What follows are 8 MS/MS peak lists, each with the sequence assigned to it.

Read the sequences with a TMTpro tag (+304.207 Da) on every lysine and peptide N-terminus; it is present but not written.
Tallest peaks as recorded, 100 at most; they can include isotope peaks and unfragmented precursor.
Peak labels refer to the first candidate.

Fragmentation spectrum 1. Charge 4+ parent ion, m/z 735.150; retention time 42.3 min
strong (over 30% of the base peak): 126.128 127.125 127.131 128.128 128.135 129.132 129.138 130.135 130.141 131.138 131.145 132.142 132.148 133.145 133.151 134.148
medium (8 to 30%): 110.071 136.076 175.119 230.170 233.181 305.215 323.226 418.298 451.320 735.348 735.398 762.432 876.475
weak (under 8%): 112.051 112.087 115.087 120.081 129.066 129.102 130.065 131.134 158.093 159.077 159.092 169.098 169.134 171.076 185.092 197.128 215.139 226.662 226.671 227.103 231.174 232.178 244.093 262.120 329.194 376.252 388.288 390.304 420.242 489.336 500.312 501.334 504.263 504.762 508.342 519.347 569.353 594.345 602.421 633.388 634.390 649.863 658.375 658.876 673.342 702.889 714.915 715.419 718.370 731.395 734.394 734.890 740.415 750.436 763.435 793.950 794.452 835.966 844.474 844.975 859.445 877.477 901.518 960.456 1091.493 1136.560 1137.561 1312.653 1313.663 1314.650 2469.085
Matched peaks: 110.071 [immonium H], 112.087 [immonium R-NH3], 126.128 [reporter], 127.125 [reporter], 127.131 [reporter], 128.128 [reporter], 128.135 [reporter], 129.132 [reporter], 129.138 [reporter], 130.135 [reporter], 130.141 [reporter], 131.134 [reporter], 131.138 [reporter], 131.145 [reporter], 132.142 [reporter], 132.148 [reporter], 133.145 [reporter], 133.151 [reporter], 134.148 [reporter], 158.093 [y1-NH3], 175.119 [y1], 305.215 [cleaved tag], 390.304 [a1], 418.298 [b1], 501.334 [b2-H2O], 519.347 [b2], 594.345 [y7++], 633.388 [b3], 634.390 [b3 iso1], 649.863 [y8-NH3++], 658.375 [y8++], 658.876 [y8++ iso1], 714.915 [y9++], 715.419 [y9++ iso1], 750.436 [y10++], 762.432 [b4], 763.435 [b4 iso1], 793.950 [y11++], 794.452 [y11++ iso1], 835.966 [y12-NH3++], 844.474 [y12++], 844.975 [y12++ iso1], 859.445 [b5-NH3], 876.475 [b5], 877.477 [b5 iso1], 1136.560 [b7], 1137.561 [b7 iso1]
What it could be:
1. LTNENMEITSALQSEQHVKR isolated at M+1 - 99%

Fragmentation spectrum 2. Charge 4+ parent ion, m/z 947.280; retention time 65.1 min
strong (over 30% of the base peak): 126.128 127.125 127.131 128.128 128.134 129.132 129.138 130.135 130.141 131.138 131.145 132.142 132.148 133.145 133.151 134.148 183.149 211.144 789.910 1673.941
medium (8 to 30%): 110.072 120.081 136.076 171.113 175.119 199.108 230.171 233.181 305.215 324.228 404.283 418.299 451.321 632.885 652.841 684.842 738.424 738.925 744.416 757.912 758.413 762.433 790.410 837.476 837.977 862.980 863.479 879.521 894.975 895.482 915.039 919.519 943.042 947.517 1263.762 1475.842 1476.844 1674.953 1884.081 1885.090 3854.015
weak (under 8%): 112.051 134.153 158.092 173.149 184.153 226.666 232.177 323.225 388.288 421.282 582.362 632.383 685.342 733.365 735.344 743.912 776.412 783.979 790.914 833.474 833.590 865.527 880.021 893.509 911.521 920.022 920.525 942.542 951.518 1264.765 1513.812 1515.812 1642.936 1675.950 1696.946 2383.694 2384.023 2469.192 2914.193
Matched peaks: 126.128 [reporter], 127.125 [reporter], 127.131 [reporter], 128.128 [reporter], 128.134 [reporter], 129.132 [reporter], 129.138 [reporter], 130.135 [reporter], 130.141 [reporter], 131.138 [reporter], 131.145 [reporter], 132.142 [reporter], 132.148 [reporter], 133.145 [reporter], 133.151 [reporter], 134.148 [reporter], 134.153 [reporter], 158.092 [y1-NH3], 175.119 [y1], 305.215 [cleaved tag], 324.228 [int IPI], 418.299 [b1], 421.282 [int PIPI], 632.383 [y8++], 632.885 [y8++ iso1], 684.842 [b9++], 685.342 [b9++ iso1], 733.365 [b10++], 738.424 [y10++], 738.925 [y10++ iso1], 744.416 [b4-H2O], 762.433 [b4], 789.910 [b11++], 790.410 [b11++ iso1], 790.914 [b11++ iso2], 833.590 [y4], 837.476 [y12++], 837.977 [y12++ iso1], 894.975 [b13++], 895.482 [b13++ iso1], 942.542 [y14++], 943.042 [y14++ iso1], 951.518 [b14++], 1263.762 [y8], 1264.765 [y8 iso1], 1475.842 [y10], 1476.844 [y10 iso1], 1673.941 [y12], 1674.953 [y12 iso1], 1675.950 [y12 iso2], 1884.081 [y14], 1885.090 [y14 iso1]
What it could be:
1. LTQDSRM[+15.9949]ESPIPILPLPTPDAETEKLIR isolated at M+1 - 99%

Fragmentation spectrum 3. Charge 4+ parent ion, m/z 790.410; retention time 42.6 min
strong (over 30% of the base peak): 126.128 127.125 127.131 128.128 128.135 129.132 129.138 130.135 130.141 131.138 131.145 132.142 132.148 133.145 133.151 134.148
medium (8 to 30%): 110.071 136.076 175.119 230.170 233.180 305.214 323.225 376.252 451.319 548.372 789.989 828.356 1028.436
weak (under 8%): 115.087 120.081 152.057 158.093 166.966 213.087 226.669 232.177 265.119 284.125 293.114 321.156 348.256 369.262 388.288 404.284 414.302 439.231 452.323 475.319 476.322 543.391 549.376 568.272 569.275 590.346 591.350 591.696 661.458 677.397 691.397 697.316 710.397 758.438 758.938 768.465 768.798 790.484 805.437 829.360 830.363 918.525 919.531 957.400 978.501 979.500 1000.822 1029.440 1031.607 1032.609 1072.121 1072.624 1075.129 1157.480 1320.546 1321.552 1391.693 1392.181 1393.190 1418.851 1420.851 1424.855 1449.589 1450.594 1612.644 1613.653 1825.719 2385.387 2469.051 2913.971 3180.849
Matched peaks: 126.128 [reporter], 127.125 [reporter], 127.131 [reporter], 128.128 [reporter], 128.135 [reporter], 129.132 [reporter], 129.138 [reporter], 130.135 [reporter], 130.141 [reporter], 131.138 [reporter], 131.145 [reporter], 132.142 [reporter], 132.148 [reporter], 133.145 [reporter], 133.151 [reporter], 134.148 [reporter], 136.076 [immonium Y], 158.093 [y1-NH3], 175.119 [y1], 305.214 [cleaved tag], 321.156 [y2-NH3], 369.262 [b1++], 439.231 [y3], 568.272 [y4], 569.275 [y4 iso1], 697.316 [y5], 710.397 [b9+++], 828.356 [y6], 829.360 [y6 iso1], 830.363 [y6 iso2], 957.400 [y7], 1028.436 [y8], 1029.440 [y8 iso1], 1157.480 [y9], 1320.546 [y10], 1321.552 [y10 iso1], 1449.589 [y11], 1450.594 [y11 iso1], 1612.644 [y12], 1613.653 [y12 iso1]
What it could be:
1. KKVM[+15.9949]EYEYEAEMEETYR isolated at M+2 - 99%

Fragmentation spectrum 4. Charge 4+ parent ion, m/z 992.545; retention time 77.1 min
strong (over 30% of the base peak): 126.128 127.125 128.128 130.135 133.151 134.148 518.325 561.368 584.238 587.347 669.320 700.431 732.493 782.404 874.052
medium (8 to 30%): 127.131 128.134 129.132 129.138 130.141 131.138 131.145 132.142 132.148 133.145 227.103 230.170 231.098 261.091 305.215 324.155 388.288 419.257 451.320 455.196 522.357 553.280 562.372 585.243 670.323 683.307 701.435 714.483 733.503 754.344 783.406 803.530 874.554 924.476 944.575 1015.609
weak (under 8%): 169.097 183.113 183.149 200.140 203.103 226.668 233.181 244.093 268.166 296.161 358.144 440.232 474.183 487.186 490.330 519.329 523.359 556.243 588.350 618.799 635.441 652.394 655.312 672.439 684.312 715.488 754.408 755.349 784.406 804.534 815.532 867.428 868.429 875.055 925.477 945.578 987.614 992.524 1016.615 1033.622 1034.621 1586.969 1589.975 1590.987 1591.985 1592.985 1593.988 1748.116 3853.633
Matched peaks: 126.128 [reporter], 127.125 [reporter], 127.131 [reporter], 128.128 [reporter], 128.134 [reporter], 129.132 [reporter], 129.138 [reporter], 130.135 [reporter], 130.141 [reporter], 131.138 [reporter], 131.145 [reporter], 132.142 [reporter], 132.148 [reporter], 133.145 [reporter], 133.151 [reporter], 134.148 [reporter], 268.166 [int VPA], 305.215 [cleaved tag], 324.155 [int PPE], 358.144 [int PEM], 419.257 [b1], 451.320 [y1], 455.196 [int PPEM], 474.183 [int TEDQ], 487.186 [int PEME], 490.330 [a2], 518.325 [b2], 519.329 [b2 iso1], 522.357 [y2], 523.359 [y2 iso1], 584.238 [int PPEME], 585.243 [int PPEME iso1], 635.441 [y3], 669.320 [b3], 670.323 [b3 iso1], 683.307 [int PPEMEV], 684.312 [int PPEMEV iso1], 714.483 [y4-H2O], 715.488 [y4-H2O iso1], 732.493 [y4], 733.503 [y4 iso1], 754.408 [a4], 782.404 [b4], 783.406 [b4 iso1], 784.406 [b4 iso2], 803.530 [y5], 804.534 [y5 iso1], 815.532 [int PALKT], 874.052 [y11++], 874.554 [y11++ iso1], 875.055 [y11++ iso2], 944.575 [int PALKTE], 945.578 [int PALKTE iso1], 987.614 [y13++], 1015.609 [y7-H2O], 1016.615 [y7-H2O iso1], 1033.622 [y7], 1034.621 [y7 iso1]
What it could be:
1. NVC[+47.9847]LPPEMEVALTEDQVPALKTEAPLAK - 90%

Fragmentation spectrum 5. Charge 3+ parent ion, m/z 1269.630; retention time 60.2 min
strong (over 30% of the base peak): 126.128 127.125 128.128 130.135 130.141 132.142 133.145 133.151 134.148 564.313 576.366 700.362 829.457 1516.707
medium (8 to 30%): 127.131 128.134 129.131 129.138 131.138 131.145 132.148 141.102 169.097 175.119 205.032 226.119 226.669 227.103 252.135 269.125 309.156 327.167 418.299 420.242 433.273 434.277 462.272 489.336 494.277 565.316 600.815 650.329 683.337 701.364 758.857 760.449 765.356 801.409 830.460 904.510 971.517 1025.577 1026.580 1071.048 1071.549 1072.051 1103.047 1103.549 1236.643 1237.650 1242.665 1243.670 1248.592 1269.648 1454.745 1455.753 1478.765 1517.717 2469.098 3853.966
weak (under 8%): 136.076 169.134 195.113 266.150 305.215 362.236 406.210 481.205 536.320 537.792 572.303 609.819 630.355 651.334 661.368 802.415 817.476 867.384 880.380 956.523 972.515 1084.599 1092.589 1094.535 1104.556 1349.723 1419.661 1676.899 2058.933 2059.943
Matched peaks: 126.128 [reporter], 127.125 [reporter], 127.131 [reporter], 128.128 [reporter], 128.134 [reporter], 129.131 [reporter], 129.138 [reporter], 130.135 [reporter], 130.141 [reporter], 131.138 [reporter], 131.145 [reporter], 132.142 [reporter], 132.148 [reporter], 133.145 [reporter], 133.151 [reporter], 134.148 [reporter], 175.119 [y1], 226.119 [int APG], 269.125 [int PGGG], 305.215 [cleaved tag], 418.299 [b1], 489.336 [b2], 576.366 [b3], 650.329 [y6], 651.334 [y6 iso1], 758.857 [y16++], 760.449 [b5], 765.356 [y7], 817.476 [b6], 880.380 [y8], 904.510 [b7], 1092.589 [b9], 1236.643 [b11], 1237.650 [b11 iso1], 1248.592 [y12], 1349.723 [b12], 1419.661 [y15], 1478.765 [b13], 1516.707 [y16], 1517.717 [y16 iso1], 1676.899 [b15], 2058.933 [y22], 2059.943 [y22 iso1]
What it could be:
1. LASPSGSTSSGLEVVAPEGTSAPGGGPGTLDDSATICR isolated at M+1 - 99%

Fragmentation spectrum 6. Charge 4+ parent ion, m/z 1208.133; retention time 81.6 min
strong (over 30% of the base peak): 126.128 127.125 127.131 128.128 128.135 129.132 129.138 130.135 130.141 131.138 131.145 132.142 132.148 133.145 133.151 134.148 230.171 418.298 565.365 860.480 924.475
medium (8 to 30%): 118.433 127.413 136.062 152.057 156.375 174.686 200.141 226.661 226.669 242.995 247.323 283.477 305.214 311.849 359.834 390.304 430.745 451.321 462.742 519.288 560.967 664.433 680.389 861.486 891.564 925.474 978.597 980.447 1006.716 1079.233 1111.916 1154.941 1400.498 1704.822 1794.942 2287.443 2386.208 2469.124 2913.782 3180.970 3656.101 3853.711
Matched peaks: 126.128 [reporter], 127.125 [reporter], 127.131 [reporter], 128.128 [reporter], 128.135 [reporter], 129.132 [reporter], 129.138 [reporter], 130.135 [reporter], 130.141 [reporter], 131.138 [reporter], 131.145 [reporter], 132.142 [reporter], 132.148 [reporter], 133.145 [reporter], 133.151 [reporter], 134.148 [reporter], 305.214 [cleaved tag], 390.304 [a1], 418.298 [b1], 430.745 [y5-CH4SO++], 451.321 [y1], 462.742 [y5++], 519.288 [y6++], 565.365 [b2], 664.433 [b3], 680.389 [y3], 860.480 [y5-CH4SO], 861.486 [y5-CH4SO iso1], 891.564 [b6], 924.475 [y5], 925.474 [y5 iso1], 978.597 [b7], 1111.916 [b25+++], 1154.941 [b26+++]
What it could be:
1. IFVGGLSPDTPEEKIREYFGGFGEVESIELPM[+15.9949]DNK isolated at M+1 - 90%

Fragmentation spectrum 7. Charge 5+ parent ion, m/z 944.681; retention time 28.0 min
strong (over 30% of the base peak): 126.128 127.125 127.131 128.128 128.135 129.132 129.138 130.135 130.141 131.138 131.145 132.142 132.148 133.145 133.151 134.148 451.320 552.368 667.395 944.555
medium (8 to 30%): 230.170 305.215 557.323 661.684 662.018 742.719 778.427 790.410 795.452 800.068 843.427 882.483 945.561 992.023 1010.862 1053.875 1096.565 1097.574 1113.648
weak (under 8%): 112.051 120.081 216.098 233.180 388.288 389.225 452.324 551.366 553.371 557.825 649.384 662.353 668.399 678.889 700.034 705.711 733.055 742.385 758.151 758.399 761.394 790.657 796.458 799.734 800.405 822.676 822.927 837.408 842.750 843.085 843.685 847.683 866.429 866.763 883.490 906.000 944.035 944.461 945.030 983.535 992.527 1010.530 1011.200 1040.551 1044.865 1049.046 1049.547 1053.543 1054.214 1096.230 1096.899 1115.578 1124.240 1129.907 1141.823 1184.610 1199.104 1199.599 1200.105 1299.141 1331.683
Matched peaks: 120.081 [immonium F], 126.128 [reporter], 127.125 [reporter], 127.131 [reporter], 128.128 [reporter], 128.135 [reporter], 129.132 [reporter], 129.138 [reporter], 130.135 [reporter], 130.141 [reporter], 131.138 [reporter], 131.145 [reporter], 132.142 [reporter], 132.148 [reporter], 133.145 [reporter], 133.151 [reporter], 134.148 [reporter], 216.098 [int SQ], 305.215 [cleaved tag], 389.225 [y4-H2O++], 451.320 [y1], 452.324 [y1 iso1], 552.368 [y2], 553.371 [y2 iso1], 557.323 [b5++], 557.825 [b5++ iso1], 649.384 [y3-H2O], 661.684 [b14+++], 662.018 [b14+++ iso1], 662.353 [b14+++ iso2], 667.395 [y3], 668.399 [y3 iso1], 678.889 [b7++], 742.385 [b16+++], 742.719 [b16+++ iso1], 761.394 [b17+++], 778.427 [y4-NH3], 795.452 [y4], 796.458 [y4 iso1], 799.734 [b18+++], 800.068 [b18+++ iso1], 800.405 [b18+++ iso2], 842.750 [b19+++], 843.085 [b19+++ iso1], 866.429 [b20+++], 866.763 [b20+++ iso1], 882.483 [y5], 883.490 [y5 iso1], 906.000 [b12++], 983.535 [y6], 992.023 [b14++], 992.527 [b14++ iso1], 1010.530 [b21+++], 1010.862 [b21+++ iso1], 1011.200 [b21+++ iso2], 1040.551 [y7], 1049.046 [b15++], 1049.547 [b15++ iso1], 1053.543 [b22+++], 1053.875 [b22+++ iso1], 1054.214 [b22+++ iso2], 1096.230 [b23+++], 1096.565 [b23+++ iso1], 1096.899 [b23+++ iso2], 1097.574 [y8], 1113.648 [b5], 1129.907 [b24+++], 1184.610 [y9], 1199.104 [b18++], 1199.599 [b18++ iso1], 1200.105 [b18++ iso2], 1299.141 [b20++], 1331.683 [y10]
What it could be:
1. SSSKDSRPSQAAGDNQGDEAKEQTFSGGTSQDTK isolated at M+1 - 95%
2. SSSKDSRPSQAAGDNQGDEAKEQ[+0.9840]TFSGGTSQDTK - 5%
The 1 Da shift has two readings: isotope or deamidation.

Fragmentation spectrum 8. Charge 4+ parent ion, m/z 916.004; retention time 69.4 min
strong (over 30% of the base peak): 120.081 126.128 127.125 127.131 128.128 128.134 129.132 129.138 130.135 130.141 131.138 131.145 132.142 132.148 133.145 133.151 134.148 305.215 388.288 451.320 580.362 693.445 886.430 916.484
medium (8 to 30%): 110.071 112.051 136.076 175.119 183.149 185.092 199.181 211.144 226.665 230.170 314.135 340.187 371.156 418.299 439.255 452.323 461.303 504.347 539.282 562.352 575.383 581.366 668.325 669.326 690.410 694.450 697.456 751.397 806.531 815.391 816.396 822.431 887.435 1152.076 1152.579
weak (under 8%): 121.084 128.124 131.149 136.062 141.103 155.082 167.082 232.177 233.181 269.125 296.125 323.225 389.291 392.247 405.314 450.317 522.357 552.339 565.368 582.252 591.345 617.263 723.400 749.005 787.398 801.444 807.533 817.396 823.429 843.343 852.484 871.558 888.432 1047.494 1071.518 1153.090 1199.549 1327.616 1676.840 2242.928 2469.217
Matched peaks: 120.081 [immonium F], 121.084 [immonium F iso1], 126.128 [reporter], 127.125 [reporter], 127.131 [reporter], 128.124 [reporter], 128.128 [reporter], 128.134 [reporter], 129.132 [reporter], 129.138 [reporter], 130.135 [reporter], 130.141 [reporter], 131.138 [reporter], 131.145 [reporter], 131.149 [reporter], 132.142 [reporter], 132.148 [reporter], 133.145 [reporter], 133.151 [reporter], 134.148 [reporter], 296.125 [int PSE-H2O], 305.215 [cleaved tag], 314.135 [int PSE], 340.187 [int PLE], 371.156 [int PSEG], 392.247 [b1], 439.255 [int PLEV], 451.320 [y1], 452.323 [y1 iso1], 539.282 [b2], 552.339 [int PLEVL], 562.352 [y2-H2O], 575.383 [int AAK], 580.362 [y2], 581.366 [y2 iso1], 668.325 [b3], 669.326 [b3 iso1], 690.410 [int DAAK], 693.445 [y3], 694.450 [y3 iso1], 751.397 [b4-CH4SO], 787.398 [a4], 806.531 [y4], 807.533 [y4 iso1], 815.391 [b4], 816.396 [b4 iso1], 817.396 [b4 iso2], 822.431 [b5-CH4SO], 823.429 [b5-CH4SO iso1], 886.430 [b5], 887.435 [b5 iso1], 888.432 [b5 iso2], 1152.076 [b17++], 1152.579 [b17++ iso1], 1153.090 [b17++ iso2], 1199.549 [b8], 1327.616 [b10]
What it could be:
1. SM[+15.9949]EFAPSEGAGTQDAAKPLEVLLLEK isolated at M+1 - 90%

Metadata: Species: Homo sapiens. Proteolytic enzyme: trypsin. The mass spectrometer used was Orbitrap Exploris 480, with HCD as the fragmentation method.